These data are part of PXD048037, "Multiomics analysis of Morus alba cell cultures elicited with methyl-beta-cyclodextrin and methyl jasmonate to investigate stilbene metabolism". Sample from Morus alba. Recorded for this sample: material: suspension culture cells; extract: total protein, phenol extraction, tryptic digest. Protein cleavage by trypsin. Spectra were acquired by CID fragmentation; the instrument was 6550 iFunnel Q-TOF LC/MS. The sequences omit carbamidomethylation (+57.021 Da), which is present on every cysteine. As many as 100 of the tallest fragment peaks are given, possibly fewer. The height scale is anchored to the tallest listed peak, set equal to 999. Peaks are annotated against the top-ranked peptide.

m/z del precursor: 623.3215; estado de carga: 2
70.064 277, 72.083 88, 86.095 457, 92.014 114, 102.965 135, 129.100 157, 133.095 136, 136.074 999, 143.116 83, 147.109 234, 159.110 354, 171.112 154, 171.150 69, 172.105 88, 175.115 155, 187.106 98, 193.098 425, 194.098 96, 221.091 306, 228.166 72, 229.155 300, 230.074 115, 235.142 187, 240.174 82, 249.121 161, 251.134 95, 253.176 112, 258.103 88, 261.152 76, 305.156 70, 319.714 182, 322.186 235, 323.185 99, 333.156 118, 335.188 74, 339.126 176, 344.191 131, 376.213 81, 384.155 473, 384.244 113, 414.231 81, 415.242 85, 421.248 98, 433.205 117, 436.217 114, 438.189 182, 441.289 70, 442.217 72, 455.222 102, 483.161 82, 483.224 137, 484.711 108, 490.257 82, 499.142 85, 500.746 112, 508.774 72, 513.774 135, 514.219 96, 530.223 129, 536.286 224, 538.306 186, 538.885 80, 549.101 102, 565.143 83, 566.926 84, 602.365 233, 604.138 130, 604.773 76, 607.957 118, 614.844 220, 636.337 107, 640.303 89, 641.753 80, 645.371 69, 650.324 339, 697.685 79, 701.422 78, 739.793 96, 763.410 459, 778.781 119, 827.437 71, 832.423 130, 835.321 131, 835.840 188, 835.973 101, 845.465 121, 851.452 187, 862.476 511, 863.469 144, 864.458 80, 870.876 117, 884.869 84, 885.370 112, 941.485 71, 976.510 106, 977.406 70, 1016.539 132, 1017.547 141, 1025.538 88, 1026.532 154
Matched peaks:
72.08: imm V
86.10: imm L/I
136.07: imm Y
193.10: a2
221.09: b2
305.16: y2-NH3
322.19: y2
384.16: b3
421.25: y3
483.22: b4
536.29: y4
650.32: y5
763.41: y6
862.48: y7
1025.54: y8
Shortlist:
* GYYVLNDVFR: 0.99
Mods: none | Formula: C59H84N14O16 | Mass error: +7.6 ppm | Share of listed intensity explained: 32% | Bond coverage: 7 of 9 | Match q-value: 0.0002 | Protein match: Putative G3BP-like protein (L484_019077, W9S1W5) | Protein positions: 147-156 | Neutral mass: 1244.628 Da | Order taken from the database: G1-Y2, F9-R10